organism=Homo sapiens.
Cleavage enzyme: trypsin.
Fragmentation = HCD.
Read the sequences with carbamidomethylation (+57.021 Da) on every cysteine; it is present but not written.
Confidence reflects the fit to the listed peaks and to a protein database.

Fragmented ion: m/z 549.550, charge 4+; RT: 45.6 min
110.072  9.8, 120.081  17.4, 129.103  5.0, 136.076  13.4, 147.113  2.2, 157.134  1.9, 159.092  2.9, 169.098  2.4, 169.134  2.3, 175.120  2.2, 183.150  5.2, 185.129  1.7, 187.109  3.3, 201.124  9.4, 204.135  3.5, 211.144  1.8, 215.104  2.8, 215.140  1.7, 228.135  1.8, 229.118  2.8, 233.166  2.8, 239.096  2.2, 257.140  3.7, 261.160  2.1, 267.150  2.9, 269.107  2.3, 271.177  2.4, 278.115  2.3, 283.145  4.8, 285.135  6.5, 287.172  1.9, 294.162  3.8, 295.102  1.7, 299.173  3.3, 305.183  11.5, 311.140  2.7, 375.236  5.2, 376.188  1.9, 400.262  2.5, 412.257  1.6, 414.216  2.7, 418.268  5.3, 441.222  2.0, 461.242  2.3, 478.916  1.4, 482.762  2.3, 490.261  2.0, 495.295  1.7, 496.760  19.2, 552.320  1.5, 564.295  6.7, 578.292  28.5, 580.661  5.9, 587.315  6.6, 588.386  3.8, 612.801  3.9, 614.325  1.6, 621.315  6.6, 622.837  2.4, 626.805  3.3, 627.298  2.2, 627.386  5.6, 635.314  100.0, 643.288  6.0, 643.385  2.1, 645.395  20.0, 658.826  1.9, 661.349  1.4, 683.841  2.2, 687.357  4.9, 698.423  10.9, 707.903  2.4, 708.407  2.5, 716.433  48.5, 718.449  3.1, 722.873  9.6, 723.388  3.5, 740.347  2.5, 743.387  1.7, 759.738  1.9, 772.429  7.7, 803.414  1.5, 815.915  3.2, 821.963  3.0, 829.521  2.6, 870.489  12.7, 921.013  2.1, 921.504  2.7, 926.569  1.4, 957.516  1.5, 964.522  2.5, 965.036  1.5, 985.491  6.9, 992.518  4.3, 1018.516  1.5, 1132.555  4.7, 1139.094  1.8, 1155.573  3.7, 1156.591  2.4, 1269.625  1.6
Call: HFGLRFYAYNPLAGGLLTGK
Probability: 0.99
Monoisotopic mass: 2194.1687 Da; Order taken from the database: H1-F2, G3-Y7, G14-L16
Peak annotations:
- imm(H), 110.072
- imm(F), 120.081
- y1-H2O+, 129.103
- imm(Y), 136.076
- y1+, 147.113
- internal-LA-CO, 157.134
- internal-PL-CO, 183.150
- internal-LA, 185.129
- y2-NH3+, 187.109
- y4-NH3++, 201.124
- y2+, 204.135
- internal-PL, 211.144
- internal-LT, 215.140
- internal-GGL, 228.135
- a2+, 257.140
- internal-YN, 278.115
- internal-FY-CO, 283.145
- b2+, 285.135
- y3-H2O+, 287.172
- internal-LAGG, 299.173
- y3+, 305.183
- internal-FY, 311.140
- y4+, 418.268
- b7++, 461.242
- b8++, 496.760
- b9++, 578.292
- b10-NH3++, 626.805
- y7-H2O+, 627.386
- b10++, 635.314
- y7+, 645.395
- b11++, 683.841
- y8-H2O+, 698.423
- y8+, 716.433
- y9+, 829.521
- y10+, 926.569
- a8+, 964.522
- b8+, 992.518
- b9+, 1155.573
- b10+, 1269.625